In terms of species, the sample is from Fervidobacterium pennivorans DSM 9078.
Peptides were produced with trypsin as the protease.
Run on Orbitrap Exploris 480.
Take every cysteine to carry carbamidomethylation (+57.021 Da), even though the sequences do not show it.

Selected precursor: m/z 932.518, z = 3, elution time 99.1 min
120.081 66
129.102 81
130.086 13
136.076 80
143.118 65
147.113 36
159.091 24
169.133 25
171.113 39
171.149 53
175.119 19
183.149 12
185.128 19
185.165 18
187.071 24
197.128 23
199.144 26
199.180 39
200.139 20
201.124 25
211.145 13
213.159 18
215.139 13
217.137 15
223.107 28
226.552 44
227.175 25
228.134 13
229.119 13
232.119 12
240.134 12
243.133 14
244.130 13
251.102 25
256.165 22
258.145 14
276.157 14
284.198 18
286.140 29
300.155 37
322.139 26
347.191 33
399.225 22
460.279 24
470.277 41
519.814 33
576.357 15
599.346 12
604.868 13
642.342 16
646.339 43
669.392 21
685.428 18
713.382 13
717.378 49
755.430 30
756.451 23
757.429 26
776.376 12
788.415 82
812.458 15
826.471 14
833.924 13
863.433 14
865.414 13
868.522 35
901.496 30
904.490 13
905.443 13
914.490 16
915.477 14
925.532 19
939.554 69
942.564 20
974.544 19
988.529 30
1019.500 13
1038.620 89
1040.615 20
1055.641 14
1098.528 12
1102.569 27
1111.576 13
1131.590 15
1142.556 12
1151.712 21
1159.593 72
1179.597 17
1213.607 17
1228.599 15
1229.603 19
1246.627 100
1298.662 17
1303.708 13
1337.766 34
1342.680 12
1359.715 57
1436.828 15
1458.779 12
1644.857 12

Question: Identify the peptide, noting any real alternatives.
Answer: LIDKEGVIAVIGEVISGNSIAAGEIAEK
ID confidence: 99%

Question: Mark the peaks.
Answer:
1246.63	y13
1038.62	b10
788.42	y8
129.10	y1-H2O
1159.59	y12
939.55	b9
143.12	internal-AV-CO
1359.72	y14
717.38	y7
646.34	y6
470.28	b9^2+
199.18	a2
171.11	internal-AV
300.16	internal-IGE
147.11	y1
868.52	b8
1337.77	b13
519.81	b10^2+
347.19	y3
988.53	y10
755.43	b7
901.50	y9
286.14	internal-EGV
1102.57	y11
227.18	b2
201.12	internal-IS
187.07	internal-EG
460.28	y4
399.23	internal-EGVI
256.17	internal-IAA
1151.71	b11
669.39	b13^2+
1229.60	y13-NH3
185.13	internal-IA
213.16	internal-VI
284.20	internal-VIA
185.17	internal-VI-CO
1436.83	b14
576.36	b11^2+
1228.60	y13-H2O
243.13	internal-EI
276.16	y2
258.15	y2-H2O
244.13	internal-DK
130.09	y1-NH3
229.12	internal-ID
604.87	b12^2+
215.14	internal-EI-CO
1644.86	y17
599.35	b5
1458.78	y15
1142.56	y12-NH3
1342.68	y14-NH3